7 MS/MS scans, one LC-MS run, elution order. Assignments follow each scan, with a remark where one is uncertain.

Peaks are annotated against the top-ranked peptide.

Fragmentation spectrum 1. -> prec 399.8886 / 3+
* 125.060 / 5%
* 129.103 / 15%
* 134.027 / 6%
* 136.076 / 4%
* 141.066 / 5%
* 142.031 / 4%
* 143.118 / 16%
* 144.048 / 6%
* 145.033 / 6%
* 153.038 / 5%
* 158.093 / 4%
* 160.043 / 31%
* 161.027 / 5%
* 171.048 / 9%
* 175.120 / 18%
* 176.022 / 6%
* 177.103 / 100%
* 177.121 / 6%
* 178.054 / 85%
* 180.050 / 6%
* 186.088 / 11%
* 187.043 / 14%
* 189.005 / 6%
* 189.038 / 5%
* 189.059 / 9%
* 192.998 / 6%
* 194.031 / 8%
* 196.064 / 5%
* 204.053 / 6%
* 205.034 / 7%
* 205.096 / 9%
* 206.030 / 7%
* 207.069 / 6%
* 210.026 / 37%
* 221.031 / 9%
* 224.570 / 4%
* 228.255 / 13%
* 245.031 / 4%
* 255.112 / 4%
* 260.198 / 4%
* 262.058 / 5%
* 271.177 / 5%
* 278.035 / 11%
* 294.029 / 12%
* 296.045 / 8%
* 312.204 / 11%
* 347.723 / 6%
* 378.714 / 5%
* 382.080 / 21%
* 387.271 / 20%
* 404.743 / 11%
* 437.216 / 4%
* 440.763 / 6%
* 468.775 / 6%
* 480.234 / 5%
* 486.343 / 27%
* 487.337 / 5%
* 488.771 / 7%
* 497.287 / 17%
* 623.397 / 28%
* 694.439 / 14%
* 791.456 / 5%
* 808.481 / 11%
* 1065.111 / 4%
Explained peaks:
- y1-NH3, 158.09
- y1, 175.12
- a2, 177.10
- internal-GGA, 186.09
- b2, 205.10
- y2-NH3, 271.18
- y5^2+, 312.20
- y6^2+, 347.72
- y3, 387.27
- y7^2+, 404.74
- y9^2+, 468.78
- y4, 486.34
- y10-NH3^2+, 488.77
- y10^2+, 497.29
- y5, 623.40
- y6, 694.44
- y7-NH3, 791.46
- y7, 808.48
Peptide call: GFGGANAHVVLR
Reliability: very strong, 99%
Modifications: none | Cleavages seen: 8 of 11

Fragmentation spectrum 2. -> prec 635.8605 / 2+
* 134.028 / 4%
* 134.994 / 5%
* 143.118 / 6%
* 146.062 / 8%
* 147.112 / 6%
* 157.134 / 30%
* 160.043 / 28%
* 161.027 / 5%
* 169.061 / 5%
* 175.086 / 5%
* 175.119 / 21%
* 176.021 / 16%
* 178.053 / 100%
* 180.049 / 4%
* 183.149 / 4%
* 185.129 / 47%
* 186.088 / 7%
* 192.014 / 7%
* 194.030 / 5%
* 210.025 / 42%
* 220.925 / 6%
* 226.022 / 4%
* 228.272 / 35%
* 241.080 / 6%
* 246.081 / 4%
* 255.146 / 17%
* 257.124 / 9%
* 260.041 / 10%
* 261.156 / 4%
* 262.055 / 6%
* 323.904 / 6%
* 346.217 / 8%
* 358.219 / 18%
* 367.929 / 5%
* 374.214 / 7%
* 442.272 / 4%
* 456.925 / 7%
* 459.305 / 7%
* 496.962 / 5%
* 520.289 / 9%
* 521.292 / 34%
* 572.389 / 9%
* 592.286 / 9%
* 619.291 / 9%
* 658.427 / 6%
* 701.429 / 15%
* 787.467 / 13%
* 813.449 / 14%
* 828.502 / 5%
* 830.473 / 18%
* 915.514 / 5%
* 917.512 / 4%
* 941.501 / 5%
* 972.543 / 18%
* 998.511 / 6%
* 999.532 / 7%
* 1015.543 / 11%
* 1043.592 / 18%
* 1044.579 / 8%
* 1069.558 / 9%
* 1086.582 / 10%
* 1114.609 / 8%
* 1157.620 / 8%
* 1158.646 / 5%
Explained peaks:
- a2, 157.13
- y1, 175.12
- b2, 185.13
- internal-AGQ, 257.12
- y2, 346.22
- y3-NH3, 442.27
- y3, 459.31
- y4, 572.39
- y5, 701.43
- y6-NH3, 813.45
- y6, 830.47
- y7-NH3, 941.50
- y8-NH3, 998.51
- y8, 1015.54
- y9-NH3, 1069.56
- y9, 1086.58
- y10, 1157.62
Peptide call: IAAGQEELLK[Carbamyl]R
Reliability: strong, 90%
Modifications: carbamylation on K10 | Cleavages seen: 9 of 10

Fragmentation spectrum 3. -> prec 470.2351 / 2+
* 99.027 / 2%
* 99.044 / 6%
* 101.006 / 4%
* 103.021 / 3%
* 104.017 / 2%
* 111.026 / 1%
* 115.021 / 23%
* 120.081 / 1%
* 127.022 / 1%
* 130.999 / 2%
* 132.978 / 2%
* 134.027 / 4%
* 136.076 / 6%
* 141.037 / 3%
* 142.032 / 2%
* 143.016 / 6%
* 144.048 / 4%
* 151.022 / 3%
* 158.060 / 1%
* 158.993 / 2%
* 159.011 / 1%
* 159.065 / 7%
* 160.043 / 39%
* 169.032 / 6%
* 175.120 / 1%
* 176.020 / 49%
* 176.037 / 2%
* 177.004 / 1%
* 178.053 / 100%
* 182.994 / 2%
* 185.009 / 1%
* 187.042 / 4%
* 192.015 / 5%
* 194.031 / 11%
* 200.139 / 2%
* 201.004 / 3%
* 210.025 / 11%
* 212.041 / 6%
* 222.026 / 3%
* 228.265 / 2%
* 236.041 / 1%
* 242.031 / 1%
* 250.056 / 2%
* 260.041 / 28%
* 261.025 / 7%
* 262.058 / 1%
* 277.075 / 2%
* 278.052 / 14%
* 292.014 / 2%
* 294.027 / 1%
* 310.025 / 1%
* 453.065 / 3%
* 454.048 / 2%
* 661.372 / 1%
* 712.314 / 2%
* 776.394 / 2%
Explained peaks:
- immonium Y, 136.08
- y1, 175.12
- y5, 661.37
- y6, 776.39
Peptide call: YDEMLLR
Reliability: weak, 45%

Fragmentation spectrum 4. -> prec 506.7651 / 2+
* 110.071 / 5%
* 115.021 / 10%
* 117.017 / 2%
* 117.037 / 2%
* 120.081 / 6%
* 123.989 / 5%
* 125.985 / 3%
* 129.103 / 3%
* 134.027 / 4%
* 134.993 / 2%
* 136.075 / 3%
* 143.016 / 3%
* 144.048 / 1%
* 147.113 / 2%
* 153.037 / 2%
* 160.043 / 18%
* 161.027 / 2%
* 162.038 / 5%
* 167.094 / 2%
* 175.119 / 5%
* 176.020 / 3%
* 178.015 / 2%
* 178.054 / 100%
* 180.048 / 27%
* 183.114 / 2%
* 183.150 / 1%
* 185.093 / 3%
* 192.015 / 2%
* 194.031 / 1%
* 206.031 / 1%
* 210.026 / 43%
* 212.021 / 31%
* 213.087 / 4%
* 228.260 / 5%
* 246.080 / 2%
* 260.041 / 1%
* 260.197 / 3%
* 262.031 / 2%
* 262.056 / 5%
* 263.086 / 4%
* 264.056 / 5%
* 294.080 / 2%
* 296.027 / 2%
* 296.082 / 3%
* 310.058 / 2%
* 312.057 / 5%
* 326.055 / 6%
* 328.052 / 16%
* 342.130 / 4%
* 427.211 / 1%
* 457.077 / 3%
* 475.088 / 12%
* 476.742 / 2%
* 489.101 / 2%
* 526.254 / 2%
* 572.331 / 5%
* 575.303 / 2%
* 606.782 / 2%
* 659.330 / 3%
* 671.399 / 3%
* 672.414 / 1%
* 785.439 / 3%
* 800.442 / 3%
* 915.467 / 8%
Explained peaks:
- immonium H, 110.07
- immonium F, 120.08
- y1, 175.12
- a2, 185.09
- b2, 213.09
- b3, 342.13
- y4, 572.33
- y5, 671.40
- y6, 800.44
- y7, 915.47
Peptide call: PDEVFLHR
Reliability: moderate, 70%

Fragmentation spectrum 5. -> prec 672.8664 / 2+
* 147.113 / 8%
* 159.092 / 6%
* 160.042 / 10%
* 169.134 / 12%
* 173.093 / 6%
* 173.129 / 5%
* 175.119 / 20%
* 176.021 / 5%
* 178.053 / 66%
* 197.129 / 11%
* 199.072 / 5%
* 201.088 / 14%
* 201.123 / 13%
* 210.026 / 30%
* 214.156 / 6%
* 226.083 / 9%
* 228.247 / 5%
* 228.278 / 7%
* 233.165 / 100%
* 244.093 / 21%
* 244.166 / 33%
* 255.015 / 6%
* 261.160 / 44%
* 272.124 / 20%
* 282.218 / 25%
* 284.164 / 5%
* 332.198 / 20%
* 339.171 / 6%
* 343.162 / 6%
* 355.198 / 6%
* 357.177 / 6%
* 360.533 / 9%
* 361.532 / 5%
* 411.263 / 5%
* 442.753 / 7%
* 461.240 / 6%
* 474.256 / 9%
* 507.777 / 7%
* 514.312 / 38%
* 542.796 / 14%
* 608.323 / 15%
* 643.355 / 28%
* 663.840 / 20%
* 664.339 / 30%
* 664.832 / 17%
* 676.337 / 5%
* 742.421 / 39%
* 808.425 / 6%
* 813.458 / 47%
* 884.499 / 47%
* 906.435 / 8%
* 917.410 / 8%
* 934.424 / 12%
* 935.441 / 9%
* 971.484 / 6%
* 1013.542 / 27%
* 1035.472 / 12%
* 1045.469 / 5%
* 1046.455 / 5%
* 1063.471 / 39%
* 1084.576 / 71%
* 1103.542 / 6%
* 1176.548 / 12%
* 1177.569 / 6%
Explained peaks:
- internal-AE-CO, 173.09
- y1, 175.12
- internal-AE, 201.09
- a2, 233.17
- b2, 261.16
- internal-AEA, 272.12
- b3, 332.20
- internal-AEAA, 343.16
- y8^2+, 442.75
- b4, 461.24
- y4, 514.31
- y10^2+, 542.80
- y5, 643.36
- y6, 742.42
- y7, 813.46
- y8, 884.50
- y9, 1013.54
- y10, 1084.58
Peptide call: FIAEAAVEPNKR
Reliability: very strong, 99%
Modifications: none | Cleavages seen: 8 of 11

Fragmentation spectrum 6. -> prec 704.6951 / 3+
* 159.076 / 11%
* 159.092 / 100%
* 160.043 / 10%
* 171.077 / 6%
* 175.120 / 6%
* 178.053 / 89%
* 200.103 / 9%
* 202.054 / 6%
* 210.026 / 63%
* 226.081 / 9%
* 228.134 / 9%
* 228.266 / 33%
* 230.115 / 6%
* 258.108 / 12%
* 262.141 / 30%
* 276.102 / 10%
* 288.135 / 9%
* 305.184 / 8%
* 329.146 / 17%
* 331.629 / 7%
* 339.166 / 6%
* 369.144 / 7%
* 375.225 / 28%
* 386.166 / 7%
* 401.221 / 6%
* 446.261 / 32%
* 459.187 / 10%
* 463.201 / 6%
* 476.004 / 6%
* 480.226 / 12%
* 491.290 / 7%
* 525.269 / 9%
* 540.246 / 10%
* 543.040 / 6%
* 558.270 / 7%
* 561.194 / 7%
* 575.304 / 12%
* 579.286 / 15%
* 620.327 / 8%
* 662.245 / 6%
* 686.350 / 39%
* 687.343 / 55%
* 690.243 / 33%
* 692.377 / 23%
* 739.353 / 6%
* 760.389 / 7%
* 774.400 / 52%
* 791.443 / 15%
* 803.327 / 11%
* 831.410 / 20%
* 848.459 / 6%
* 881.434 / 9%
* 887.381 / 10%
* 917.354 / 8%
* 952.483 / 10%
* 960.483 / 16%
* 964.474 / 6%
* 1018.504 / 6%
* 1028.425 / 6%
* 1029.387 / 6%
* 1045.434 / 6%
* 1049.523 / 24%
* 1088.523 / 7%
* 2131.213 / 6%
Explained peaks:
- b4, 480.23
- y5, 491.29
- y10^2+, 525.27
- b5, 579.29
- y6, 620.33
- b6, 692.38
- b7, 791.44
- b8, 848.46
- y8, 881.43
- y9, 952.48
- y10, 1049.52
Peptide call: GDLH[Carbamidomethyl]VLVGSQPANFETGSVK
Reliability: very weak, 25%
Competing matches: [Carbamidomethyl]-GDLHVLVGSQPANFETGSVK (very weak, 10%)

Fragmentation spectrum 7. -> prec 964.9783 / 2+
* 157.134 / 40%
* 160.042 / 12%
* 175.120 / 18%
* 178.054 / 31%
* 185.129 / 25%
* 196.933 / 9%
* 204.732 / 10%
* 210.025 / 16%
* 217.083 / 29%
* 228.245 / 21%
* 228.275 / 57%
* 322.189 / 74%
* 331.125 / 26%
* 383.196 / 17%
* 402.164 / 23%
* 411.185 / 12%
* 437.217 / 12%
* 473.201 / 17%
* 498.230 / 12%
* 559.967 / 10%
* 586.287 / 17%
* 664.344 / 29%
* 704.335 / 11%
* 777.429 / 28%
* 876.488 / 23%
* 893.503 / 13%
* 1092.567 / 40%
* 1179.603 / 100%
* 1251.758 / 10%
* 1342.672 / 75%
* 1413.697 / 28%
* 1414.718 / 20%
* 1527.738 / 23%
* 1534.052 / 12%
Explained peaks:
- a2, 157.13
- y1, 175.12
- b2, 185.13
- internal-SE, 217.08
- y2, 322.19
- internal-SEN, 331.13
- b4-H2O, 383.20
- internal-SENA, 402.16
- y3, 437.22
- b6, 586.29
- y5, 664.34
- y6, 777.43
- y7, 876.49
- y9, 1092.57
- y10, 1179.60
- y11, 1342.67
- y12, 1413.70
- y13, 1527.74
Peptide call: AISENAYSSEVINLDFR selected as M+1
Reliability: very strong, 99%
Modifications: none | Cleavages seen: 12 of 16

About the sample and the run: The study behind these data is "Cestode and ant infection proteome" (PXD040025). Species of origin: Temnothorax nylanderi. Haemolymph in ammonium bicarbonate, reduced (DTT), alkylated (iodoacetamide), LysC/trypsin digested, C18 StageTip; nanoLC 50 cm C18, 90 min gradient, Orbitrap Exploris 480 Top20 DDA with HCD. The proteins underwent trypsin digestion. Ion dissociation was performed by HCD.